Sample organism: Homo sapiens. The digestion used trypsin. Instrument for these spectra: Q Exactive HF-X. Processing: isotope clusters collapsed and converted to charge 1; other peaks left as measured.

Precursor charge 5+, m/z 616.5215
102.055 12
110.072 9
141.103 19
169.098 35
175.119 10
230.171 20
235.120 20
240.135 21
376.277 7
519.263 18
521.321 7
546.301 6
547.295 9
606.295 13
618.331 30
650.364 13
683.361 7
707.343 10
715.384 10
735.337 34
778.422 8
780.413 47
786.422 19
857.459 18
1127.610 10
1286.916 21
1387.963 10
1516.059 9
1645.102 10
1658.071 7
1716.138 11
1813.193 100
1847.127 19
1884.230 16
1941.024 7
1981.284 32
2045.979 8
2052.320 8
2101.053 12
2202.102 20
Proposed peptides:
- GPRPLEQVTC[Carbamidomethyl]YK[TMT6plex]C[Carbamidomethyl]GEK[TMT6plex]GHYANR (0.90)
Modified residues: carbamidomethylation on C10, a TMT 6/10/11-plex tag on K12, carbamidomethylation on C13 and a TMT 6/10/11-plex tag on K16
Precursor error: +0.6 ppm
Cleavages seen: 7 of 21
Protein match: Cleavage and polyadenylation specificity factor subunit 4 (CPSF4, O95639)
Measured neutral mass: 3077.571 Da
Marked peaks: 2202.102: y14, 230.171: intact tag, 650.364: b6, 102.055: imm E, 2101.053: y13, 175.119: y1, 110.072: imm H, 778.422: b7, 1941.024: y12, 521.321: b5